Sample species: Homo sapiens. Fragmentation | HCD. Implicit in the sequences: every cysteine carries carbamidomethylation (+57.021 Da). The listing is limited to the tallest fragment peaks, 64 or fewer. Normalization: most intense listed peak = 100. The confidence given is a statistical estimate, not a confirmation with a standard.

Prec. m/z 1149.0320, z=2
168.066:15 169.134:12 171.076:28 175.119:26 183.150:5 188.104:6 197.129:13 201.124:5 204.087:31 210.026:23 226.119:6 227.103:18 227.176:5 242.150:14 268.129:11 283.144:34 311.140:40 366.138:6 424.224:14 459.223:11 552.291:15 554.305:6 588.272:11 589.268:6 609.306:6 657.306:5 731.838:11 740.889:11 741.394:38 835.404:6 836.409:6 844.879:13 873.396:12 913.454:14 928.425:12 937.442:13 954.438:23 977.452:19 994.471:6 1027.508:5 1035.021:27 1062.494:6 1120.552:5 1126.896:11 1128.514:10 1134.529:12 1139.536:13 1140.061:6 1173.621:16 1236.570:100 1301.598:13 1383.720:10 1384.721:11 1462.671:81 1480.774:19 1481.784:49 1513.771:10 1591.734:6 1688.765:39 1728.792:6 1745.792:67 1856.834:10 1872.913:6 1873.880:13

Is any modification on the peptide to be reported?
Nope.

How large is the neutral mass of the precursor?
The expression (m/z − 1.00728) × 2 evaluates to 2296.049 Da.

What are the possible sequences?
#1 FYLQGPEPEPGQGTEDRFVM - 0.99

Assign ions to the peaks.
y11 1236.570
y13 1462.671
b16 1745.792
b2 311.140
y15 1688.765
a2 283.144
y8 954.438
internal-PE 227.103
b4 552.291
internal-LQ 242.150
b3 424.224
y15 2+ 844.879
y16 2+ 873.396
y17-H2O 2+ 928.425
y13 2+ 731.838
y17-NH3 1856.834
b7 M+1 836.409
b7 835.404
b5 609.306